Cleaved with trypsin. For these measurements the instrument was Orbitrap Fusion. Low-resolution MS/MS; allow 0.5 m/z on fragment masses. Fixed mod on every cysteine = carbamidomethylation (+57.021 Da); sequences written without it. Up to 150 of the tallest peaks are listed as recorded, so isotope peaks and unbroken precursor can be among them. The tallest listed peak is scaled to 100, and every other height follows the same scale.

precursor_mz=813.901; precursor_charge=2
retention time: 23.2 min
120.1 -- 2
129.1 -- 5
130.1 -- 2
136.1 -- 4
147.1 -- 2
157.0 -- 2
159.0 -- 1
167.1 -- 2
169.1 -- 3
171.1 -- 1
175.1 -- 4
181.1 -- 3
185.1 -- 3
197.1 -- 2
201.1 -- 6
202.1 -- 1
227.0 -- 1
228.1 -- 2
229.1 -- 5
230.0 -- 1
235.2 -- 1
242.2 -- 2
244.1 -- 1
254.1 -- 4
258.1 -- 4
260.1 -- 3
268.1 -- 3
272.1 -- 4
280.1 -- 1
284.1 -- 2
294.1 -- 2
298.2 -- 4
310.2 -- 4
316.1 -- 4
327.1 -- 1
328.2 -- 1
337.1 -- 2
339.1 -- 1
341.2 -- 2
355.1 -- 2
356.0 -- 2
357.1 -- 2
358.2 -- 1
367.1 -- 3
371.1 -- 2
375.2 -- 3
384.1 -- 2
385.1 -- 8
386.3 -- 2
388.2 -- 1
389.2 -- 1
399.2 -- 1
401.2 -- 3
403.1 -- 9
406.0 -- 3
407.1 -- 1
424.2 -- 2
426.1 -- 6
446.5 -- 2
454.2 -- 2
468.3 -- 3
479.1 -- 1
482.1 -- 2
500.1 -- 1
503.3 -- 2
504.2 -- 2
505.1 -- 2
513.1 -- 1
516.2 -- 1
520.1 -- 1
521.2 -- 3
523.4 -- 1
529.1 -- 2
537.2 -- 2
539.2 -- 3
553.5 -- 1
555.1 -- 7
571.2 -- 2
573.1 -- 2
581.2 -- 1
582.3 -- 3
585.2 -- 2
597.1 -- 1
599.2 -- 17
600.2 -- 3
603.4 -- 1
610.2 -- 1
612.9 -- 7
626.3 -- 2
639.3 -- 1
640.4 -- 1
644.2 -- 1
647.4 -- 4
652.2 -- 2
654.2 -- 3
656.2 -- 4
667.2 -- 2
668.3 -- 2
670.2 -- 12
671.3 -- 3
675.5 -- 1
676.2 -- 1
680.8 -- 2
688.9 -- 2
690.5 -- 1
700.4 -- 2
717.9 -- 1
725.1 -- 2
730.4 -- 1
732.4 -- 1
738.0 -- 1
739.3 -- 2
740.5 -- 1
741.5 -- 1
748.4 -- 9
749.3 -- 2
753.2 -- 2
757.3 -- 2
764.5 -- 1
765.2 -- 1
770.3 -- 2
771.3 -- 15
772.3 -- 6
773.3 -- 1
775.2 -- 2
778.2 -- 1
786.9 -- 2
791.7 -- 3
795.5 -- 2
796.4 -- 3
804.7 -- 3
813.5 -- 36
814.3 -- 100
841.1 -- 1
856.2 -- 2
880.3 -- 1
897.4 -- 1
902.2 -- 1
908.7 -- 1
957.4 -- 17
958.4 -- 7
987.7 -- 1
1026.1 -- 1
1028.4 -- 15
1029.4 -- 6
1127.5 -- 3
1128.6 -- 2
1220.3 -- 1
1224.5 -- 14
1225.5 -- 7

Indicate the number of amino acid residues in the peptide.
It has 15 residues.

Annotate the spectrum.
y1+ +R 175.1; y3+ +PE 401.2; y7+ 771.3; y8+ +W 957.4; y8++ 479.1; y9+ +A 1028.4; y10+ +V 1127.5; y11+ +P 1224.5; y11++ 612.9; y12++ +S 656.2; y14++ +PS 748.4; b2+ +MP 229.1; b3+ +S 316.1; b4+ +S 403.1; b5+ +P 500.1; y1-H2O+ 157.0; y3-NH3+ 384.1; b4-H2O+ 385.1; b5-H2O+ 482.1; a2+ 201.1; b6+ or y5+ 599.2; y6+ or b7+ 670.2; immonium W 159.0; b4-H2O+ iso1 386.3; y7+ iso1 772.3; y8+ iso1 958.4; y9+ iso1 1029.4; y10+ iso1 1128.6; y11+ iso1 1225.5

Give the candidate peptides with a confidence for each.
MPSSPVAWTAPTPER (almost certain, 99%)

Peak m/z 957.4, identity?
The ion at m/z 957.4 is y8+, corresponding to the last 8 residues (WTAPTPER), charge 1+.

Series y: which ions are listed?
y1, y3, y7, y8, y9, y10, y11, y12 and y14.

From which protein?
ubiquitinyl hydrolase 1 (Usp10, Q9W0L7, Drosophila melanogaster), residues 815 to 829.

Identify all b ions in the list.
b2, b3, b4 and b5.